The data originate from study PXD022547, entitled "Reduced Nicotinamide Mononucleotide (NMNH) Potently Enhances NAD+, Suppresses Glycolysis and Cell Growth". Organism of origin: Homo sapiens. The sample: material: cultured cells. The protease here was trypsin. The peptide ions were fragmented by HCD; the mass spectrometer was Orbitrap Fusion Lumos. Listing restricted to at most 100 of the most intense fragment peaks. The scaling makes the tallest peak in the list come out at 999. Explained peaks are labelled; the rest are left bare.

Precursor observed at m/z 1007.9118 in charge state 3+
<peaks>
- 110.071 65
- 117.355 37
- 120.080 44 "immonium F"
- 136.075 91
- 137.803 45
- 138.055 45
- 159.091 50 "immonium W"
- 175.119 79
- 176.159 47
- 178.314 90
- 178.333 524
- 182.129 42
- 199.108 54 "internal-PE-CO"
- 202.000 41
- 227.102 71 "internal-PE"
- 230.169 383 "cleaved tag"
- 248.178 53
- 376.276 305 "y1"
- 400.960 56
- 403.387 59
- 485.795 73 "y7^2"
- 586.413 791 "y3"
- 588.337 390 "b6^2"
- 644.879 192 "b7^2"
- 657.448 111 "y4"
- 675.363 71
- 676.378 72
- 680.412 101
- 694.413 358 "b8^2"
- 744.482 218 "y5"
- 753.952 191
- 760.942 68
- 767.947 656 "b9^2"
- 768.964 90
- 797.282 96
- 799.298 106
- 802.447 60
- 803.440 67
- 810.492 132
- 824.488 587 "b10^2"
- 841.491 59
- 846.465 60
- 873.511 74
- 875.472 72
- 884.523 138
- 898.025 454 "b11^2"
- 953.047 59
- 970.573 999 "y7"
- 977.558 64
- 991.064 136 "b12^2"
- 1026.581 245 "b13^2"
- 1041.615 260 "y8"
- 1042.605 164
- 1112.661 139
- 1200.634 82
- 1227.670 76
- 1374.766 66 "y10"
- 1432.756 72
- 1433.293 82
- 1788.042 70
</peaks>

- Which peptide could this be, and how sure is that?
  ESK[+229.1629]K[+229.1629]EDLVFIFWAPESAPLK[+229.1629], confident

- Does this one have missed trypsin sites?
  2 skipped, after K3 and K4.

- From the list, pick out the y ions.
  y1, y3, y4, y5, y7, y8 and y10.